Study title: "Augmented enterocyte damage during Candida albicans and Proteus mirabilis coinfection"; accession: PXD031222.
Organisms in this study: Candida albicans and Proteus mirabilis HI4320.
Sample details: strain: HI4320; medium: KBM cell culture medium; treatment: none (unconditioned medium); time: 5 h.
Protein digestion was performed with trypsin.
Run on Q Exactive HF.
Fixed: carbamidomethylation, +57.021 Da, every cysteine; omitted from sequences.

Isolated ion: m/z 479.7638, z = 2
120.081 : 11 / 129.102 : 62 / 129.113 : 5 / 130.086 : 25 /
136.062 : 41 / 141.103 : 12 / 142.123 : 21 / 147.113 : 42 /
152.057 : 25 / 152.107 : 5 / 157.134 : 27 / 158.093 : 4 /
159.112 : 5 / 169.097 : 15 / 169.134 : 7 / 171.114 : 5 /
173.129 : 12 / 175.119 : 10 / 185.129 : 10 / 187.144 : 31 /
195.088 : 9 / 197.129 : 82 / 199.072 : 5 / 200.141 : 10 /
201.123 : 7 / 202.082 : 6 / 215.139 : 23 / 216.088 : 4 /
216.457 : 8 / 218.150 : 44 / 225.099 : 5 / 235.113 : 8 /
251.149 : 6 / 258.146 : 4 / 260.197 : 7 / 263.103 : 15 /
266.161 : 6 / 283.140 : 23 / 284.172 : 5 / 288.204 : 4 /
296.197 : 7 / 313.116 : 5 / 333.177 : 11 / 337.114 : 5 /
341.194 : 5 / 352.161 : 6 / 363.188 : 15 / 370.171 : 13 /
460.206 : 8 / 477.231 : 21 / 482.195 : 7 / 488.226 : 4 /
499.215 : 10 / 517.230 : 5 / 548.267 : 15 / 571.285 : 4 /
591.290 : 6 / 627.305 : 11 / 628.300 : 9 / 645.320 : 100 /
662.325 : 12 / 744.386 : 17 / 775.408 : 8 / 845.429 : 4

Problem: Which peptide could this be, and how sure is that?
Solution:
#1 ITVPANSEK, probability 99%

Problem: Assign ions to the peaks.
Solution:
m/z 129.102: y1-H2O
m/z 130.086: y1-NH3
m/z 141.103: int PA-CO
m/z 147.113: y1
m/z 169.097: int PA
m/z 173.129: int TV-CO
m/z 187.144: a2
m/z 197.129: b2-H2O
m/z 201.123: int TV
m/z 202.082: int NS
m/z 215.139: b2
m/z 258.146: y2-H2O
m/z 283.140: int PAN
m/z 296.197: b3-H2O
m/z 363.188: y3
m/z 370.171: int PANS
m/z 460.206: y4-NH3
m/z 477.231: y4
m/z 499.215: int PANSE
m/z 548.267: y5
m/z 627.305: y6-H2O
m/z 628.300: y6-NH3
m/z 645.320: y6
m/z 744.386: y7
m/z 845.429: y8

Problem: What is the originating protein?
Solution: Leucine--tRNA ligase (leuS, B4EV14, Proteus mirabilis), residues 814 to 822.

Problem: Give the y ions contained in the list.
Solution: y1, y3, y4, y5, y6, y7 and y8.

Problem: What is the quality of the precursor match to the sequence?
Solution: Calculation gives m/z 479.7638, hence an error of -0.1 ppm.